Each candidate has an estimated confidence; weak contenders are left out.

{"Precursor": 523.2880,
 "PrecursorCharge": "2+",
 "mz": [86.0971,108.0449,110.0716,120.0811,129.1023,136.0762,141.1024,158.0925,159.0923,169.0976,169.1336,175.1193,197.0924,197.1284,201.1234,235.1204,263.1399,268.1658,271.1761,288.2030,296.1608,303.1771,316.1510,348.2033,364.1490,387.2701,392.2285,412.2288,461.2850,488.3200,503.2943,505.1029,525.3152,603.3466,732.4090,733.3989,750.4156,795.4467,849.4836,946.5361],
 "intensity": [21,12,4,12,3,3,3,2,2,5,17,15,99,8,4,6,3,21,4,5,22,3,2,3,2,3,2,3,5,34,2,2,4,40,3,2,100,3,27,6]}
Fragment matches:
- 175.12: y1
- 288.20: y2
- 387.27: y3
- 488.32: y4
- 603.35: y5
- 750.42: y6
- 849.48: y7
- 946.54: y8
- 197.09: b2
- 296.16: b3
- 158.09: y1-NH3
- 271.18: y2-NH3
- 732.41: y6-H2O
- 169.10: a2
- 268.17: a3
- 169.13: internal-PV-CO
- 197.13: internal-PV
- 201.12: internal-TV
- 316.15: internal-DTV
- 364.15: internal-FDT
- 86.10: Imm-L/I
- 120.08: Imm-F
Proposed sequence: [Formyl]-APVFDTVIR
Confidence: high
Mods: formylation on the N-terminus | Molecular formula: C48H76N12O14 | Calculated mass: 1044.5604 Da | Share of listed intensity explained: 88% | Bond coverage: 8 of 8 | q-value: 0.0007 | Species: Sordaria macrospora | Observed mass: 1044.561 Da

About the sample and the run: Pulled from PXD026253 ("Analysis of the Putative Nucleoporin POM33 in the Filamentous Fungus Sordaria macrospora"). Organism(s): Sordaria macrospora. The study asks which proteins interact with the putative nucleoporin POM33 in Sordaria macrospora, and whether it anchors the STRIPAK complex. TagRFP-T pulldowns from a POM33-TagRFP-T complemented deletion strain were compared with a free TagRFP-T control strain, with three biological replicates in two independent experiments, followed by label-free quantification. Experimental condition: material: mycelium; medium: biomalt maize medium (BMM), liquid; time: 3 days growth; extract: anti-TagRFP-T pulldown, in-gel tryptic digest. For digestion, trypsin was used. MS instrument: Q Exactive HF. Fragment m/z values are singly charged equivalents where a charge could be assigned, and as recorded otherwise.